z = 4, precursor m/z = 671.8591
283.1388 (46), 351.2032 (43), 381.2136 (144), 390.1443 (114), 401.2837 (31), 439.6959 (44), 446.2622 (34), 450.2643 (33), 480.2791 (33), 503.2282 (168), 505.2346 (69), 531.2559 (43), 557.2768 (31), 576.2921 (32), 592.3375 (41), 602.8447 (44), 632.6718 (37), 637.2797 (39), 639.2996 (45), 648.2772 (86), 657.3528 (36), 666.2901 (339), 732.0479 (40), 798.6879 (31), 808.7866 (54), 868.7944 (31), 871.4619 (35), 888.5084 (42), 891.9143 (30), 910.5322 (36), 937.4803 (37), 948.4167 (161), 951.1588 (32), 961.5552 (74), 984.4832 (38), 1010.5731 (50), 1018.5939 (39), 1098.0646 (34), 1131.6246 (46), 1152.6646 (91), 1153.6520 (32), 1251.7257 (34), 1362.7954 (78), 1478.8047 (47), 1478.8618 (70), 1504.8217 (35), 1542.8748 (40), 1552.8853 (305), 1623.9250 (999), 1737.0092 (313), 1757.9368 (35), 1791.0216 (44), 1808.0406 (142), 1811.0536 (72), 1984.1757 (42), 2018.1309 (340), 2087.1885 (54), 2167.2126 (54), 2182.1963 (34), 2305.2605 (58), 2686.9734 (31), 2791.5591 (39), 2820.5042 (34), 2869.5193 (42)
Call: TC(cam)QLYPNAIASTLVHKFFLVFSK (confidence 0.99)
Chemical formula: C127H194N30O32S
Bonds covered: 12 of 22
Protein: Poly(A) polymerase alpha (Papola, Q61183)
Position in protein: 256-278
Species: Mus musculus
Residues the ladder does not order: T1-Q3, S11-L13, H15-L19, F21-K23
Identified fragments:
m/z 381.2136: y3
m/z 480.2791: y4
m/z 1152.6646: y9
m/z 1251.7257: y10
m/z 1552.8853: y13
m/z 1623.9250: y14
m/z 1737.0092: y15
m/z 1808.0406: y16
m/z 961.5552: y17++
m/z 2182.1963: y19
m/z 390.1443: b3
m/z 503.2282: b4
m/z 666.2901: b5
m/z 948.4167: b8
m/z 1791.0216: y16-NH3
m/z 648.2772: b5-H2O
m/z 283.1388: int(PNA)

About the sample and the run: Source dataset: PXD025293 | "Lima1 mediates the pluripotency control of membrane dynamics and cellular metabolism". Derived from Mus musculus. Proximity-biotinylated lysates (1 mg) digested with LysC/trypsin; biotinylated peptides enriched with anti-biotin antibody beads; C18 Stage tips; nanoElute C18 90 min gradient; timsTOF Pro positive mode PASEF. Sample details: treatment: proximity-dependent biotinylation of Lima1 interactors; extract: anti-biotin antibody enrichment of biotinylated peptides. The protease here was trypsin. Note that the instrument was timsTOF Pro. Where isotope peaks gave a fragment's charge, it was converted to its singly charged m/z.